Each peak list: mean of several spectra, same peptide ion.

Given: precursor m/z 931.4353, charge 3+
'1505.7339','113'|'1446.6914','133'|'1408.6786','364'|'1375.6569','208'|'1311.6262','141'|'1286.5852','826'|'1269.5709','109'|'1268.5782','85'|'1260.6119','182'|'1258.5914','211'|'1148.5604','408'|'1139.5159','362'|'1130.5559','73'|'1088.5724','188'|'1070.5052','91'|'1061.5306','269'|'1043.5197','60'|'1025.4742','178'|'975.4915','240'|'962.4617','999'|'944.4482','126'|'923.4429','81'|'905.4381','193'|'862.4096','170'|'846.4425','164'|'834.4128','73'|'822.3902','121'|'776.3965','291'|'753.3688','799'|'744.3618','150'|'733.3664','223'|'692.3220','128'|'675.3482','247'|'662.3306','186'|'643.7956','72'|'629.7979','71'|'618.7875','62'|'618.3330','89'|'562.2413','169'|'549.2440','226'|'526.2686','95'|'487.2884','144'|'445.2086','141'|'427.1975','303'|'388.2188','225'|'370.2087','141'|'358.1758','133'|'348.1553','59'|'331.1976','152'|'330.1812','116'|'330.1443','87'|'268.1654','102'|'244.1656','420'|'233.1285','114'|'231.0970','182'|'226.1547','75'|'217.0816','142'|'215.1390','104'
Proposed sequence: TDTFLFHYN[Deamidated]FPPYSVGETGMVGSPK (secure, 99%)
Monoisotopic mass: 2791.2840 Da; Matched intensity: 58%; Bond coverage: 17 of 24; Protein match: Polyribonucleotide nucleotidyltransferase (pnp, P05055); Order taken from the database: T1-D2, T3-H7, N9-F10, P24-K25
Fragment ions: y10 = 962.4617, y15++ = 753.3688, y2 = 244.1656, y12 = 1148.5604, y14 = 1408.6786, y8 = 776.3965, y11 = 1061.5306, y7 = 675.3482, y4 = 388.2188, y9 = 905.4381, internal ET = 231.0970, b8 = 1025.4742, b7 = 862.4096, b9-NH3++ = 562.2413, y3 = 331.1976, y15-H2O++ = 744.3618, y5 = 487.2884, b2 = 217.0816, y13 = 1311.6262, y4-H2O = 370.2087, internal PPYS = 445.2086, internal PPY = 358.1758, y15 = 1505.7339, y6 = 618.3330, internal PYS-H2O = 330.1443, y2-H2O = 226.1547, a7 = 834.4128, y12-H2O = 1130.5559, y11-H2O = 1043.5197, internal PYS = 348.1553

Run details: Taxon: Escherichia coli. Fragmentation by HCD.